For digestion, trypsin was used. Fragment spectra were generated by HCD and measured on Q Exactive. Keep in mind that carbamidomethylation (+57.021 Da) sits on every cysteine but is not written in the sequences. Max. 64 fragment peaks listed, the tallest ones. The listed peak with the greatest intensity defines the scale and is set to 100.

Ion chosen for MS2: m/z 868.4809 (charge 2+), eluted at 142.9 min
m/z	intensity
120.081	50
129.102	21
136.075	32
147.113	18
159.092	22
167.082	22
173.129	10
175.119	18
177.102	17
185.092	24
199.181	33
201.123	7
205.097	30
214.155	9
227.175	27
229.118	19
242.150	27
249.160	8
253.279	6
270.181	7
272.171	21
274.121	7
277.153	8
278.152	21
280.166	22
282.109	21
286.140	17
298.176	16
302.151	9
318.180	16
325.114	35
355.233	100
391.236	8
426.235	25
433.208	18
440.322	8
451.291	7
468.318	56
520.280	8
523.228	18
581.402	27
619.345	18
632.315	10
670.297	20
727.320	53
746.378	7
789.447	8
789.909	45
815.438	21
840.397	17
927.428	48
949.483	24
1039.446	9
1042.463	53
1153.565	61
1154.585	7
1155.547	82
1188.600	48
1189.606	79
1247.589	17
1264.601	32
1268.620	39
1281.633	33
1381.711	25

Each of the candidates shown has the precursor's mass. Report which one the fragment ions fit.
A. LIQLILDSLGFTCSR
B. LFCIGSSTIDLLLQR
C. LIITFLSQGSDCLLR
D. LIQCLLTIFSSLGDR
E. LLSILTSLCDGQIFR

A fits best. Matched b and y ions by option: 14 for A, 1 for B, 2 for C, 4 for D and 2 for E.

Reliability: 90%
Identified fragments:
| m/z | ion |
|---|---|
| 120.081 | imm F |
| 173.129 | internal-SL-CO |
| 175.119 | y(1) |
| 177.102 | internal-GF-CO |
| 199.181 | a(2) |
| 201.123 | internal-SL |
| 205.097 | internal-GF |
| 214.155 | internal-IQ-CO |
| 227.175 | b(2) |
| 229.118 | internal-LD |
| 242.150 | internal-IQ |
| 318.180 | internal-LGF |
| 355.233 | b(3) |
| 440.322 | a(4) |
| 451.291 | b(4)-NH3 |
| 468.318 | b(4) |
| 523.228 | y(4) |
| 581.402 | b(5) |
| 670.297 | y(5) |
| 727.320 | y(6) |
| 746.378 | y(13)-H2O^2 |
| 840.397 | y(7) |
| 927.428 | y(8) |
| 1042.463 | y(9) |
| 1155.547 | y(10) |
| 1268.620 | y(11) |
| 1381.711 | y(12) |